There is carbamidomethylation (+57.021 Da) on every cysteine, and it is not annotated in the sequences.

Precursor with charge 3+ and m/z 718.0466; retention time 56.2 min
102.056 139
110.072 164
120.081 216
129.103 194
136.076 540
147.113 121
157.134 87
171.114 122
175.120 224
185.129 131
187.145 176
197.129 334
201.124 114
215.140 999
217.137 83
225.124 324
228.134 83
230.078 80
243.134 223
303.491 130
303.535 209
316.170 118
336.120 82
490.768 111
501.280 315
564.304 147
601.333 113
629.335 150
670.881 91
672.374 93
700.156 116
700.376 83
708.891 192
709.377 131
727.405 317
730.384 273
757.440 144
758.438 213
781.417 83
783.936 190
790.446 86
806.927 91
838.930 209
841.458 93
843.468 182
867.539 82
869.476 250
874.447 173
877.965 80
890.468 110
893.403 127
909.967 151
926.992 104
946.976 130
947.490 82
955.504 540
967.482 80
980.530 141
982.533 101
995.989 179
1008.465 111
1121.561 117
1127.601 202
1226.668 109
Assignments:
175.120 y1 +R
501.280 y5
629.335 y6 +Q
730.384 y7 +T
843.468 y8 +I
980.530 y9 +H
490.768 y9^2+
1127.601 y10 +F
564.304 y10^2+
1226.668 y11 +V
727.405 y13^2+ +NL
783.936 y14^2+ +L
869.476 y16^2+ +GN
926.992 y17^2+ +D
955.504 y18^2+ +G
243.134 b2 +EI
946.976 y18-NH3^2+
225.124 b2-H2O
102.056 a1
215.140 a2
171.114 internal IG
228.134 internal NL
230.078 internal GDG
110.072 imm H
120.081 imm F
Match: EIGDGNLNLVFHITQPATGR [high]
Modified residues: none | Chemical formula: C94H150N28O30 | Theoretical neutral mass: 2151.1073 Da | Precursor error: +5.0 ppm | Explained intensity: 51% | Protein: Methylthioribose kinase (mtnK, A0ABT6TDK9) | Position in protein: 33-52 | Precursor neutral mass: 2151.118 Da | Residues the ladder does not order: E1-I2, G5-N6, N8-L9, P16-G19

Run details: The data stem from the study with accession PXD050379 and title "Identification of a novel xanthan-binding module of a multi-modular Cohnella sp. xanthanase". The biological material was derived from Cohnella sp. Recorded for this sample: strain: 56 VKM B-36720; genome: JAZDQE000000000; material: culture supernatant (secretome); extract: in-gel tryptic digest. The digesting enzyme was trypsin. Mass spectrometer Q Exactive HF, fragmentation HCD.